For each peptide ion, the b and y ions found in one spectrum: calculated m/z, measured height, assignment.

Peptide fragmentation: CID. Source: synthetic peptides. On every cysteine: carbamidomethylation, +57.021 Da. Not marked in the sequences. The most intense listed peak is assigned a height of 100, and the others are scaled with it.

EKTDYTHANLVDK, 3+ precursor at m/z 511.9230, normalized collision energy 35
262.140 4 y2+
398.719 14 y7++
438.198 4 b7++
449.243 7 y8++
474.219 7 b4+
530.775 46 y9++
588.335 29 y5+
638.812 100 y11++
659.372 18 y6+
694.328 11 b12++
702.859 4 y12++
796.431 4 y7+

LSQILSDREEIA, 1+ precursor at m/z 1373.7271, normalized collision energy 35
442.266 1 b4+
555.350 3 b5+
617.325 72 y5+
732.352 3 y6+
757.409 1 b7+
819.384 4 y7+
913.510 19 b8+
932.468 6 y8+
1042.553 16 b9+
1045.552 7 y9+
1171.595 100 b10+
1173.611 6 y10+
1260.643 4 y11+
1284.679 43 b11+

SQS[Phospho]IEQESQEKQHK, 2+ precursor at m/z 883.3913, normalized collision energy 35
284.172 8 y2+
383.096 4 b3+
412.230 25 y3+
507.254 2 y8++
540.325 24 y4+
571.283 2 y9++
625.223 7 b5+
635.805 16 y10++
669.368 11 y5+
692.347 100 y11++
753.281 18 b6+
775.846 43 y12++
797.426 20 y6+
810.339 53 b13++
839.875 2 y13++
969.356 2 b8+
1013.501 25 y8+
1141.560 33 y9+
1226.457 16 b10+
1270.602 55 y10+
1354.552 5 b11+
1383.686 44 y11+
1482.611 9 b12+
1550.685 2 y12+
1619.670 5 b13+

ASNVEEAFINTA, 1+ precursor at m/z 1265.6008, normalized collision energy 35
501.230 3 b5+
630.273 1 b6+
701.310 10 b7+
848.378 33 b8+
961.463 92 b9+
1075.505 35 b10+
1176.553 100 b11+
1194.564 4 y11+

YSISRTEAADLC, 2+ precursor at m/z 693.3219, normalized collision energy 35
251.103 2 b2+
292.133 22 y2+
407.159 16 y3+
419.209 2 b7++
451.219 4 b4+
478.197 13 y4+
490.246 5 b9++
547.759 26 b10++
549.234 27 y5+
568.274 15 y10++
604.301 71 b11++
607.320 18 b5+
611.790 9 y11++
678.276 30 y6+
708.367 4 b6+
779.324 11 y7+
837.410 39 b7+
908.447 40 b8+
935.425 5 y8+
979.484 88 b9+
1022.457 21 y9+
1094.511 50 b10+
1207.595 100 b11+

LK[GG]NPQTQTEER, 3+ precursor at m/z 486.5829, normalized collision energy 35
175.119 6 y1+
267.630 3 y4++
284.166 7 b4++
304.162 34 y2+
331.659 15 y5++
348.195 100 b5++
356.229 32 b2+
382.183 44 y6++
398.719 93 b6++
433.204 30 y3+
446.212 6 y7++
462.749 36 b7++
470.272 59 b3+
494.738 25 y8++
513.272 27 b8++
534.252 81 y4+
551.760 35 y9++
567.325 3 b4+
577.794 10 b9++
642.315 6 b10++
662.310 61 y5+
672.829 7 y10++
695.383 32 b5+
763.358 65 y6+
796.431 9 b6+
924.490 2 b7+

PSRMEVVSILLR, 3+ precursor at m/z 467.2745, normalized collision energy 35
171.100 1 b3++
175.119 3 y1+
201.147 4 y3++
257.689 3 y4++
288.203 14 y2+
301.205 15 y5++
341.193 4 b3+
350.739 45 y6++
400.274 46 y7++
401.287 55 y3+
443.726 12 b8++
500.268 4 b9++
514.371 24 y4+
556.810 3 b10++
601.276 100 b5+
608.366 3 y10++
613.352 2 b11++
651.882 6 y11++
700.345 54 b6+
799.413 15 b7+
886.445 4 b8+
999.529 1 b9+

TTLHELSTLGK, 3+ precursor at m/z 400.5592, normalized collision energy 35
159.113 1 y3++
203.103 13 b2+
204.134 2 y2+
227.126 3 b4++
291.648 1 b5++
317.218 4 y3+
348.190 4 b6++
374.216 5 y7++
391.706 5 b7++
418.266 4 y4+
442.745 6 y8++
453.246 3 b4+
499.287 100 y9++
505.298 9 y5+
549.811 19 y10++
618.382 1 y6+
747.425 2 y7+

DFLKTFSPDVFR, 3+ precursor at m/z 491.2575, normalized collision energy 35
175.119 3 y1+
263.103 18 b2+
317.171 70 y5++
322.187 4 y2+
360.687 10 y6++
376.187 8 b3+
376.703 2 b6++
420.219 12 b7++
421.256 5 y3+
434.222 3 y7++
468.745 7 b8++
484.745 3 y8++
526.258 1 b9++
536.283 6 y4+
548.793 14 y9++
575.793 2 b10++
605.329 100 b5+
633.336 22 y5+
649.327 1 b11++
720.367 3 y6+
752.398 6 b6+
839.430 19 b7+